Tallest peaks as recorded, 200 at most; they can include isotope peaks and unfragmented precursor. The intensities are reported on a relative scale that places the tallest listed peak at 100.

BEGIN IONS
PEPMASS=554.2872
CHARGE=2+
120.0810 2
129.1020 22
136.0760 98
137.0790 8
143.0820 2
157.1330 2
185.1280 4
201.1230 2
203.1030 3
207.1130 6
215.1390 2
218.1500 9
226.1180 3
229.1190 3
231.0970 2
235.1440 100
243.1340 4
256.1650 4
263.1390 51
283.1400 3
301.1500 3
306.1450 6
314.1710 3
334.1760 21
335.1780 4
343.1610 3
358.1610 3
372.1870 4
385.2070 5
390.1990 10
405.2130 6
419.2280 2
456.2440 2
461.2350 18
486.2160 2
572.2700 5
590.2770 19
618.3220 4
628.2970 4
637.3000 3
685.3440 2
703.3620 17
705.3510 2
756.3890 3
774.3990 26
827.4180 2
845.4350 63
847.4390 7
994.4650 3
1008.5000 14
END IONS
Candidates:
* VYAAIEAGDKA | 99%
PTMs: none
Backbone bonds with an ion: 8 of 10
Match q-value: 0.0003
Observed mass: 1106.560 Da
Peptide ends: one end was not made by the enzyme
Residues whose order the peaks leave open: G8-D9, K10-A11
Assigned peaks:
y_2: 218.1500
y_4: 390.1990
y_5: 461.2350
y_6: 590.2770
y_7: 703.3620
y_8: 774.3990
y_9: 845.4350
y_10: 1008.5000
b_2: 263.1390
b_3: 334.1760
b_4: 405.2130
y_2-NH3: 201.1230
y_4-H2O: 372.1870
y_6-H2O: 572.2700
y_8-H2O: 756.3890
y_9-H2O: 827.4180
a_2: 235.1440
AA internal: 143.0820
AI-CO internal: 157.1330
AI internal: 185.1280
IE-CO internal: 215.1390
IE internal: 243.1340
AAI internal: 256.1650
GDK internal: 301.1500
YAA internal: 306.1450
AIE internal: 314.1710
AAIE internal: 385.2070
YAAI internal: 419.2280
imm. Y: 136.0760
imm. Y isotope: 137.0790
b_3 isotope: 335.1780

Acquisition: Digestion protease: trypsin. Tandem mass spectra were obtained on Q Exactive.